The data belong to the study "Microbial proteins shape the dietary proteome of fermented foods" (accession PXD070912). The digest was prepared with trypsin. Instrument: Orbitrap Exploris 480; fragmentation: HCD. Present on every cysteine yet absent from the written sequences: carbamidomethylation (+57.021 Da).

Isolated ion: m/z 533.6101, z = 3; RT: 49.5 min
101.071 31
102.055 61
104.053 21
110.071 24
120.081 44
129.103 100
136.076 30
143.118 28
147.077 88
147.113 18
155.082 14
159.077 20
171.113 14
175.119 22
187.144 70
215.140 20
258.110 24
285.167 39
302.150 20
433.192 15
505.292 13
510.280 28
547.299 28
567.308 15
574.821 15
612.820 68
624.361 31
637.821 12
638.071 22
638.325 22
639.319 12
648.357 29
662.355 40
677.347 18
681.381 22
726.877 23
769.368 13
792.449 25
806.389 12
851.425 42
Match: RQPQGPKPGFMVEGA
Confidence: 99%
Mods: none | Monoisotopic mass: 1597.8035 Da | Explained intensity: 47% | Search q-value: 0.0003 | Observed mass: 1597.808 Da | Peptide ends: one end was not made by the enzyme | Order not fixed by the main ion series: R1-Q2, P3-Q4, G5-K7, P8-F10, G14-A15
Assigned peaks: 101.071 = imm Q, 102.055 = imm E, 104.053 = imm M, 120.081 = imm F, 147.077 = y2, 258.110 = y3-18, 285.167 = b2, 302.150 = int PGF, 433.192 = int PGFM, 510.280 = b4, 547.299 = b10(2+), 612.820 = b11(2+), 662.355 = b12(2+), 726.877 = b13(2+), 792.449 = b7